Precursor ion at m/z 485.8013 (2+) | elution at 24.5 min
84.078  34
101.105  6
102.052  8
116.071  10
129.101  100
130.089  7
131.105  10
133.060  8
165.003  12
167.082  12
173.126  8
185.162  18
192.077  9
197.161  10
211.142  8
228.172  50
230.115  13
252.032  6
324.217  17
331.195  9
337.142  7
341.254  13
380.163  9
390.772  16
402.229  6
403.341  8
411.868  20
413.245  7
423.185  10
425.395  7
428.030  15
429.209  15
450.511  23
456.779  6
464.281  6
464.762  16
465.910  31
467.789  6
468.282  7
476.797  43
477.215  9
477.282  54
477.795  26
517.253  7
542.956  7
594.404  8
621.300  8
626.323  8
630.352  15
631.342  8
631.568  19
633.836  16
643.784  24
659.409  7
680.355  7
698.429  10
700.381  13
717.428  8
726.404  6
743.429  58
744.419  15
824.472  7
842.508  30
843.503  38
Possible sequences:
#1 KVIIS[Formyl]APSK (confidence 0.80)
#2 KVIISAPS[Formyl]K (confidence 0.05)
These differ only in where the modification sits.
Precursor neutral mass: 969.588 Da
Fragment assignments under the best match: [(129.101, "y1-H2O"), (211.142, "b2-NH3"), (228.172, "b2"), (331.195, "y3"), (341.254, "b3"), (402.229, "y4"), (413.245, "y8-NH3²⁺"), (476.797, "precursor-H2O²⁺"), (477.282, "precursor-NH3²⁺"), (517.253, "y5"), (630.352, "y6"), (726.404, "y7-NH3"), (743.429, "y7"), (824.472, "b8"), (842.508, "y8")]

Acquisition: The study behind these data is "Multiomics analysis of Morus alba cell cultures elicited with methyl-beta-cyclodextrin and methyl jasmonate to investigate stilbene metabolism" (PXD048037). The sample derives from Morus alba. The sample: material: suspension culture cells; extract: total protein, phenol extraction, tryptic digest. The protease used was trypsin. Mass spectrometer 6550 iFunnel Q-TOF LC/MS, fragmentation CID.